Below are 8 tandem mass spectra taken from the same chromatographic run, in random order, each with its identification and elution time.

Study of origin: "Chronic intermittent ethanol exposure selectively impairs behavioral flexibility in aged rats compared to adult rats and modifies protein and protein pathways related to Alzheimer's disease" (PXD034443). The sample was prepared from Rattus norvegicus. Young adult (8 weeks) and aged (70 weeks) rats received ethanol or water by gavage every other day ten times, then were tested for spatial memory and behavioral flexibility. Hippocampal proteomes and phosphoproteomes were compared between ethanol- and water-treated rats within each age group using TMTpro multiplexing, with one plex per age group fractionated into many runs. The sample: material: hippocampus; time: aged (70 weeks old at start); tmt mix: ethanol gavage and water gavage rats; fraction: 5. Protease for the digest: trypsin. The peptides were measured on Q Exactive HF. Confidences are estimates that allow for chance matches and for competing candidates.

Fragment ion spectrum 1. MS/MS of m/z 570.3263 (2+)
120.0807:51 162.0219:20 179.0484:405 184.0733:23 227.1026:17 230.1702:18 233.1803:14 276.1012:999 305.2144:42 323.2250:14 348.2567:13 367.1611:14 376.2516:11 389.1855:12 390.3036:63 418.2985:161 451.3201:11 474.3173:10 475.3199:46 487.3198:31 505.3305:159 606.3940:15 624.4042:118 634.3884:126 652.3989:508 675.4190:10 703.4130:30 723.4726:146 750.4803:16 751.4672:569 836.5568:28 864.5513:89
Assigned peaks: y1 +C[Carbamidomethyl] at 179.05 | y2 +P at 276.10 | y3 +I at 389.19 | b1 +[TMTpro]-I at 418.30 | b2 +S at 505.33 | b3 +F at 652.40 | b4 +V at 751.47 | b5 +I at 864.55 | b2-H2O at 487.32 | b3-H2O at 634.39 | a1 at 390.30 | a3 at 624.40 | a4 at 723.47 | a5 at 836.56 | imm. F at 120.08 | whole tag at 305.21
Leading candidate: [TMTpro]-ISFVIPC[Carbamidomethyl]
Est. probability: 99%
Elution time: 98.2 minutes

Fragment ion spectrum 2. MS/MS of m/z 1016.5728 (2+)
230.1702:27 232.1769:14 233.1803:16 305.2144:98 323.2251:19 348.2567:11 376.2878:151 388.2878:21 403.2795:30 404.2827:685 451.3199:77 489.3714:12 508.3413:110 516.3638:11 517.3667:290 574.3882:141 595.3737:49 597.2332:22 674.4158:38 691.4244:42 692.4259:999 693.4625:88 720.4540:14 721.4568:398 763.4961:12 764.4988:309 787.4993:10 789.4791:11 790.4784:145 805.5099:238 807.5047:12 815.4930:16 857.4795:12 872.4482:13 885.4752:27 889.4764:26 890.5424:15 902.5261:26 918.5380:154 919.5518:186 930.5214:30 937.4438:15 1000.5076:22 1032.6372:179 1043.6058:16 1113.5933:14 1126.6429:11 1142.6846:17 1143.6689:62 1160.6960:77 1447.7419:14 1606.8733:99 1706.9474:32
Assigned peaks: y1 +K[TMTpro] at 451.32 | y2 +G at 508.34 | y3 +S at 595.37 | y4 +P at 692.43 | y5 +L at 805.51 | y6 +N at 919.55 | y7 +L at 1032.64 | y8 +Q at 1160.70 | b1 +[TMTpro]-V at 404.28 | b2 +L at 517.37 | b3 +G at 574.39 | b4 +F at 721.46 | b5 +C[Trioxidation] at 872.45 | b6 +Q at 1000.51 | b7 +L at 1113.59 | y4-H2O at 674.42 | y5-H2O at 787.50 | y6-NH3 at 902.53 | y8-H2O at 1142.68 | y8-NH3 at 1143.67 | a1 at 376.29 | a2 at 489.37 | a4 at 693.46 | whole tag at 305.21
Leading candidate: [TMTpro]-VLGFC[Trioxidation]QLNLPSGK[TMTpro]
Est. probability: 90%
Elution time: 99.5 minutes

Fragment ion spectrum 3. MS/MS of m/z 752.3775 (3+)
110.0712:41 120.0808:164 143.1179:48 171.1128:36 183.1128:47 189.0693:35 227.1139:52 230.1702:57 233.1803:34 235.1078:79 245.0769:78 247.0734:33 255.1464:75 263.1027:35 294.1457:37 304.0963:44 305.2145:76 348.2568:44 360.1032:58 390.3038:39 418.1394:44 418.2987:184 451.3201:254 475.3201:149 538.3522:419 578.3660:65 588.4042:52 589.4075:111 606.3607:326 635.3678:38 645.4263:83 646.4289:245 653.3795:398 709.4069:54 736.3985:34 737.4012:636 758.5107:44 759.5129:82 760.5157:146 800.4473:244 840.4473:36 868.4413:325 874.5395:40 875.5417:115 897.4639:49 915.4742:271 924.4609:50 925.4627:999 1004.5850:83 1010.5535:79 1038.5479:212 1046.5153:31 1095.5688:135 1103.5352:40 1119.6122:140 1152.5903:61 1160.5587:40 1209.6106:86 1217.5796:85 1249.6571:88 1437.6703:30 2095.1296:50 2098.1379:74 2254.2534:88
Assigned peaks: y1 +K[TMTpro] at 451.32 | y2 +S at 538.35 | y3 +D at 653.38 | y4 +F at 800.45 | y5 +D at 915.47 | y6 +M at 1046.52 | y7 +G at 1103.54 | y8 +G at 1160.56 | y9 +G at 1217.58 | b1 +[TMTpro]-L at 418.30 | b2 +G at 475.32 | b3 +M at 606.36 | b4 +M at 737.40 | b5 +M at 868.44 | b6 +G at 925.46 | b7 +L at 1038.55 | b8 +G at 1095.57 | b9 +G at 1152.59 | b10 +G at 1209.61 | y3-H2O at 635.37 | y5-H2O at 897.46 | b12-H2O at 1437.67 | a1 at 390.30 | a3 at 578.37 | a4 at 709.41 | a5 at 840.45 | a7 at 1010.55 | GL-CO internal at 143.12 | GL internal at 171.11 | GM internal at 189.07 | DF-CO internal at 235.11 | MD internal at 247.07 | DF internal at 263.10 | GMD internal at 304.10 | imm. F at 120.08 | whole tag at 305.21
Leading candidate: [TMTpro]-LGMMMGLGGGMDFDSK[TMTpro]
Est. probability: 99%
Elution time: 95.4 minutes

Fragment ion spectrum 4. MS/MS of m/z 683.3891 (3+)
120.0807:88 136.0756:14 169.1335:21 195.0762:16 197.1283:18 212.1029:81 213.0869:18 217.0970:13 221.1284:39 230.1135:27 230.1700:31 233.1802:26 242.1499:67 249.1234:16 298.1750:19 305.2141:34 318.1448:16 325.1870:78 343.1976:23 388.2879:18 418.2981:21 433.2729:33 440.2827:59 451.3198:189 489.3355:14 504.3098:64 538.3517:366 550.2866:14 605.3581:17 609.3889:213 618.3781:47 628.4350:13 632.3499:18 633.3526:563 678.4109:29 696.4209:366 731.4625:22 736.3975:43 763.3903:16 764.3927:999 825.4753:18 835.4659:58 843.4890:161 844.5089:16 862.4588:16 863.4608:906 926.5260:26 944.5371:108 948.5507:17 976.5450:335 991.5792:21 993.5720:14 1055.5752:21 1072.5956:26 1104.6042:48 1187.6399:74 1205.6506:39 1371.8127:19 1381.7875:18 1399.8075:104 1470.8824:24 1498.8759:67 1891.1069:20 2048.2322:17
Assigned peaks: y1 +K[TMTpro] at 451.32 | y2 +S at 538.35 | y3 +A at 609.39 | y4 +S at 696.42 | y5 +F at 843.49 | y6 +T at 944.54 | y7 +Q at 1072.60 | b2 +[TMTpro]-GA at 433.27 | b3 +A at 504.31 | b4 +E at 633.35 | b5 +M at 764.39 | b6 +V at 863.46 | b7 +L at 976.55 | b8 +Q at 1104.60 | b9 +T at 1205.65 | y4-H2O at 678.41 | y5-H2O at 825.48 | y6-H2O at 926.53 | y7-NH3 at 1055.58 | b9-H2O at 1187.64 | a4 at 605.36 | a5 at 736.40 | a6 at 835.47 | a7 at 948.55 | QT-H2O internal at 212.10 | TF-CO internal at 221.13 | QT internal at 230.11 | LQ internal at 242.15 | TF internal at 249.12 | LQT-H2O internal at 325.19 | LQT internal at 343.20 | imm. F at 120.08 | whole tag at 305.21
Leading candidate: [TMTpro]-GAAEMVLQTFSASK[TMTpro]
Est. probability: 90%
Elution time: 87.5 minutes

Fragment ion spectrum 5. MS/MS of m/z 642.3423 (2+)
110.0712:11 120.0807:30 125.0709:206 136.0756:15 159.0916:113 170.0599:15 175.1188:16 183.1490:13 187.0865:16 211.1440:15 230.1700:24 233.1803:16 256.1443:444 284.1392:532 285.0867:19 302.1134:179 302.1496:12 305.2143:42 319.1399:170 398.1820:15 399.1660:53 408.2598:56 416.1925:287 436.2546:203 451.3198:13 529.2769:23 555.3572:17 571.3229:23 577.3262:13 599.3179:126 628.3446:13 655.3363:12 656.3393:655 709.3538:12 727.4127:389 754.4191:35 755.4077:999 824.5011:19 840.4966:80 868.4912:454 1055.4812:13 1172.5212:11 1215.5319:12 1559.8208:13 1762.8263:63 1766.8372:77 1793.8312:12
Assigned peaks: y2 +WN at 319.14 | y3 +P at 416.19 | y4 +L at 529.28 | y5 +V at 628.34 | b1 +[TMTpro]-M at 436.25 | b2 +Y at 599.32 | b3 +G at 656.34 | b4 +V at 755.41 | b5 +L at 868.49 | y2-NH3 at 302.11 | y3-H2O at 398.18 | y3-NH3 at 399.17 | a1 at 408.26 | a2 at 571.32 | a4 at 727.41 | a5 at 840.50 | LP-CO internal at 183.15 | LP internal at 211.14 | PW-CO internal at 256.14 | PW internal at 284.14 | imm. Y at 136.08 | imm. W at 159.09 | whole tag at 305.21
Leading candidate: [TMTpro]-MYGVLPWN
Est. probability: 99%
Elution time: 98.1 minutes

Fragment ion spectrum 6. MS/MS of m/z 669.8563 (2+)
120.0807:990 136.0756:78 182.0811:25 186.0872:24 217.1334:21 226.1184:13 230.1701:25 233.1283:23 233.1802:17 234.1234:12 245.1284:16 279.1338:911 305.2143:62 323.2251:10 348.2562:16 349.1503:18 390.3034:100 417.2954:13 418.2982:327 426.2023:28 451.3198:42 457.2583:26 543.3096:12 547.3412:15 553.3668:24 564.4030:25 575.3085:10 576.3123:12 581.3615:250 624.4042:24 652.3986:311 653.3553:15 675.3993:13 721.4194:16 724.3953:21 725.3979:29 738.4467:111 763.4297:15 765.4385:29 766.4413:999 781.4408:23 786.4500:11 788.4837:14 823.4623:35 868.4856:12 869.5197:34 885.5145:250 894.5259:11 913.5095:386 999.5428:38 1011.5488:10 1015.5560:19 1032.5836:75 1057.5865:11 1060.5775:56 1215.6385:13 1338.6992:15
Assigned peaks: y1 +Y at 182.08 | y2 +P at 279.13 | y3 +F at 426.20 | b1 +[TMTpro]-I at 418.30 | b2 +Y at 581.36 | b3 +A at 652.40 | b4 +N at 766.44 | b5 +F at 913.51 | b6 +F at 1060.58 | a1 at 390.30 | a2 at 553.37 | a3 at 624.40 | a4 at 738.45 | a5 at 885.51 | a6 at 1032.58 | prec at 1338.70 | AN internal at 186.09 | FP-CO internal at 217.13 | FP internal at 245.13 | YAN internal at 349.15 | imm. F at 120.08 | imm. Y at 136.08 | whole tag at 305.21
Leading candidate: [TMTpro]-IYANFFPY
Est. probability: 99%
Elution time: 102.5 minutes

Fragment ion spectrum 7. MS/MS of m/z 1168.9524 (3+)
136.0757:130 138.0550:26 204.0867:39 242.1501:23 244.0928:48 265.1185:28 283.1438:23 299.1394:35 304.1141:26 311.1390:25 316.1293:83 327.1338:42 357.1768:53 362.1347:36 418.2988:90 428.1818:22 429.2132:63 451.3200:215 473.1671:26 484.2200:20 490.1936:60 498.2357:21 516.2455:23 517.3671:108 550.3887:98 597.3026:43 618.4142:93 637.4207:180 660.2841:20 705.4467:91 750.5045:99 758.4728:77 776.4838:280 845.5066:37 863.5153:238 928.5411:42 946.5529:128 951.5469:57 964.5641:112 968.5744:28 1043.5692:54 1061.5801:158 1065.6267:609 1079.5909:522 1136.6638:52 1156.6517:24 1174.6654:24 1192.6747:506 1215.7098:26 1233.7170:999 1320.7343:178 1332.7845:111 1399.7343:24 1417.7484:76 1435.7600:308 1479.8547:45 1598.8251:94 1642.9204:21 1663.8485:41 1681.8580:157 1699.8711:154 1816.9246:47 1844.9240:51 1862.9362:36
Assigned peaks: y1 +K[TMTpro] at 451.32 | y2 +V at 550.39 | y3 +S at 637.42 | y4 +L at 750.50 | y5 +W[Dioxidation] at 968.57 | y6 +P at 1065.63 | y7 +A at 1136.66 | y8 +P at 1233.72 | y9 +V at 1332.78 | y10 +F at 1479.85 | y11 +Y at 1642.92 | b1 +[TMTpro]-I at 418.30 | b2 +V at 517.37 | b3 +T at 618.41 | b4 +S at 705.45 | b5 +A at 776.48 | b6 +S at 863.52 | b7 +T at 964.56 | b8 +D at 1079.59 | b9 +L at 1192.67 | b10 +Q at 1320.73 | b11 +D at 1435.76 | b12 +Y at 1598.83 | b13 +T at 1699.87 | b14 +Y at 1862.94 | y5-NH3 at 951.55 | y8-H2O at 1215.71 | b5-H2O at 758.47 | b6-H2O at 845.51 | b7-H2O at 946.55 | b8-H2O at 1061.58 | b9-H2O at 1174.67 | b11-H2O at 1417.75 | b13-H2O at 1681.86 | b14-H2O at 1844.92 | LQ internal at 242.15 | QD internal at 244.09 | YT internal at 265.12 | YF-CO internal at 283.14 | YY-CO internal at 299.14 | STD internal at 304.11 | YF internal at 311.14 | PW[Dioxidation] internal at 316.13 | YY internal at 327.13 | DLQ internal at 357.18 | YTY internal at 428.18 | PW[Dioxidation]L internal at 429.21 | PAPW[Dioxidation] internal at 484.22 | PW[Dioxidation]LS internal at 516.25 | PAPW[Dioxidation]L internal at 597.30 | imm. Y at 136.08
Leading candidate: [TMTpro]-IVTSASTDLQDYTYYFVPAPW[Dioxidation]LSVK[TMTpro]
Est. probability: 90%
Elution time: 104.0 minutes

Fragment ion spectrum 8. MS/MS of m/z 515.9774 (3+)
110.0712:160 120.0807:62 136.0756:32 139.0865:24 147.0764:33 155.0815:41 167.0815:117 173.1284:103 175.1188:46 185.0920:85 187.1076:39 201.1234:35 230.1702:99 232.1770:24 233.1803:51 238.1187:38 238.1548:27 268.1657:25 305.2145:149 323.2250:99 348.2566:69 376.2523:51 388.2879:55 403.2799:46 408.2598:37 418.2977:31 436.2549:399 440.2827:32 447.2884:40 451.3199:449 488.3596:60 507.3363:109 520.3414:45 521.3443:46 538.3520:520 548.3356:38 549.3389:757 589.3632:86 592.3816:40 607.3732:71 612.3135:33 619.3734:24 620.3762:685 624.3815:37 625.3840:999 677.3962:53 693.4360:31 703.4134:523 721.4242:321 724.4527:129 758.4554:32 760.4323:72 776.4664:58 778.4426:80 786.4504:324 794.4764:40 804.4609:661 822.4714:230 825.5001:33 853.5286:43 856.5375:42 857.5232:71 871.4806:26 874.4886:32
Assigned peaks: y1 +K[TMTpro] at 451.32 | y2 +S at 538.35 | y3 +S at 625.38 | y4 +V at 724.45 | y5 +T at 825.50 | b1 +[TMTpro]-M at 436.25 | b2 +L at 549.34 | b3 +A at 620.38 | b4 +T at 721.42 | b5 +T at 822.47 | y2-H2O at 520.34 | y3-H2O at 607.37 | b4-H2O at 703.41 | b5-H2O at 804.46 | a1 at 408.26 | a2 at 521.34 | a3 at 592.38 | a5 at 794.48 | TV-CO internal at 173.13 | VS internal at 187.11 | TV internal at 201.12 | whole tag at 305.21
Leading candidate: [TMTpro]-MLATTVSSK[TMTpro]
Est. probability: 99%
Elution time: 56.3 minutes